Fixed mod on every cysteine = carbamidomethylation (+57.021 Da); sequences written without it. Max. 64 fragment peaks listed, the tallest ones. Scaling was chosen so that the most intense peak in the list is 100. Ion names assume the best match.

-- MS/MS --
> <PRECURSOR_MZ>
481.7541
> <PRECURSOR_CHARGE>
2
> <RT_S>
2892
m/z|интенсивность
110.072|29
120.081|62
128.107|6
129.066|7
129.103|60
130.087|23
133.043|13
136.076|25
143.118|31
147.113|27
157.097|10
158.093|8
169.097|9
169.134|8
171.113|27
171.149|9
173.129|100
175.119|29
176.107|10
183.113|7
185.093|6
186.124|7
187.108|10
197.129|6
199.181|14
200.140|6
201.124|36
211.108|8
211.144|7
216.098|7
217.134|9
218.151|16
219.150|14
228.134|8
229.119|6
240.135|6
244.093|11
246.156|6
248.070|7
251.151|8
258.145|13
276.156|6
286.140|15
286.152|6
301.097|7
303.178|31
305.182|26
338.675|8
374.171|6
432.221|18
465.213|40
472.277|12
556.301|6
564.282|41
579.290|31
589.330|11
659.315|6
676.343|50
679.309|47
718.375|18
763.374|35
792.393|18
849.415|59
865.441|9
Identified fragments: 129.103 (y1-H2O), 130.087 (y1-NH3), 133.043 (immonium C(cam)), 143.118 (a2), 147.113 (y1), 171.113 (b2), 200.140 (y2-H2O), 201.124 (y2-NH3), 218.151 (y2), 286.140 (internal GLD), 305.182 (y3), 465.213 (y4), 564.282 (y5), 679.309 (y6), 792.393 (y7), 849.415 (y8)
Assignment: LGLDVCSAK
ID confidence: near certain
Alternative assignments: nothing close
Mods: only the fixed ones
Molecular formula: C40H71N11O14S
Calculated mass: 961.4903 Da
Explained intensity: 40%
Bonds covered: 8 of 8
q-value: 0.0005
From protein: Trans-L-3-hydroxyproline dehydratase (L3hypdh, Q9CXA2)
Location: 200-208
Neutral mass: 961.494 Da

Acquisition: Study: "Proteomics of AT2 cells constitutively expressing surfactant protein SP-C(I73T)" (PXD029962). The origin of the sample is Mus musculus. Conditions of this sample: strain: C57BL/6J; material: isolated lung alveolar type 2 cells; genotype: Sftpc I73T knock-in (I73T/CreERT). Digestion of the proteins employed trypsin. The fragmentation method was HCD, and the measurements were made on Q Exactive HF.